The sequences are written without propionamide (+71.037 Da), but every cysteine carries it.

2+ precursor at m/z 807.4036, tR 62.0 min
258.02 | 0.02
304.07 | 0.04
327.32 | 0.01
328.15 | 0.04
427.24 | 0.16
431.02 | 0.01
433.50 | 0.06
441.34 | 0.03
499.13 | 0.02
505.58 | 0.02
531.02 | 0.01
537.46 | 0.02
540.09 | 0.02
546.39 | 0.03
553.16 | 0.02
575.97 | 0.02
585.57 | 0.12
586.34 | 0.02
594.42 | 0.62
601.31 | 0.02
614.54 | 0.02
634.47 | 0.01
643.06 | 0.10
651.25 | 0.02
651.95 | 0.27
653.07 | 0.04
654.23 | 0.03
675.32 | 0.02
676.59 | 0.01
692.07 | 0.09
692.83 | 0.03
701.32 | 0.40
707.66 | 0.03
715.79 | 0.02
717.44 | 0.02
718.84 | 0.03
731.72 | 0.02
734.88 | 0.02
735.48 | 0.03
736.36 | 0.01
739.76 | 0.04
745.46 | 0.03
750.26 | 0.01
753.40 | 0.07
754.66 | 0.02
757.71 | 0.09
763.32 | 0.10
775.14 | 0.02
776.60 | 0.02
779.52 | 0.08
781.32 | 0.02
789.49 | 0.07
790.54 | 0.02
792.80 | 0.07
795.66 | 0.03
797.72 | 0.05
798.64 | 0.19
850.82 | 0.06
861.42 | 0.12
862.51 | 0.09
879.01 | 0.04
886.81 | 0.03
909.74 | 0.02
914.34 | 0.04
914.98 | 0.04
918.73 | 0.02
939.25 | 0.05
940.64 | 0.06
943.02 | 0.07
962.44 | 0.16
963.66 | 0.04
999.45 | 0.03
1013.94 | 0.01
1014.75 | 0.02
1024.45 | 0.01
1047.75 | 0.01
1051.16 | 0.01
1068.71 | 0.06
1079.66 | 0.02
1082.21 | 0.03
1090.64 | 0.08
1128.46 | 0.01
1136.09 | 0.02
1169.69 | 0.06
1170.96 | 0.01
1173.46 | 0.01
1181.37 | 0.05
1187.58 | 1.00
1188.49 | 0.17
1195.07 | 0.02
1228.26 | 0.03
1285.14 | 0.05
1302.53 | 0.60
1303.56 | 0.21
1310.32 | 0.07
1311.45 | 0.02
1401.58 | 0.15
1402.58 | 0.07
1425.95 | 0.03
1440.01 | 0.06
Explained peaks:
- y2, 304.07
- y4, 546.39
- y5, 675.32
- y7, 861.42
- y8, 962.44
- y9, 1090.64
- y10, 1187.58
- y10++, 594.42
- y11, 1302.53
- y11++, 651.95
- y12, 1401.58
- y12++, 701.32
- y13++, 757.71
- b4, 427.24
- b7, 753.40
- y11-H2O++, 643.06
- b7-H2O, 735.48
- precursor-H2O++, 798.64
- y10 isotope, 1188.49
- y11 isotope, 1303.56
- y12 isotope, 1402.58
Match: VLVDPQTGEELEER [0.99]
Molecular formula: C68H112N18O27 | Theoretical neutral mass: 1612.7944 Da | Error: -1.1 ppm | Protein match: Glu/Leu/Phe/Val dehydrogenase (CPZ25_019405, A0A4P9CF56) | Protein positions: 260-273 | Species: Eubacterium maltosivorans | Residues the ladder does not order: G8-E9, L11-E12, E13-R14

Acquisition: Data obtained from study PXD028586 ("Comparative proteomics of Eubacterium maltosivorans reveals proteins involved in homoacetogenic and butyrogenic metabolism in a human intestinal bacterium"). Sample organism: Eubacterium maltosivorans. Eubacterium maltosivorans, a human intestinal acetogen, was grown on lactate plus acetate, on H2/CO2, or on glucose to find proteins involved in lactate use and in the Wood-Ljungdahl pathway. Cell proteomes from each growth condition (three biological replicates each) were compared. Digestion of the proteins employed trypsin. Instrument used: LTQ Orbitrap. Fragmentation used: CID. Fragment tolerance: 0.5 m/z.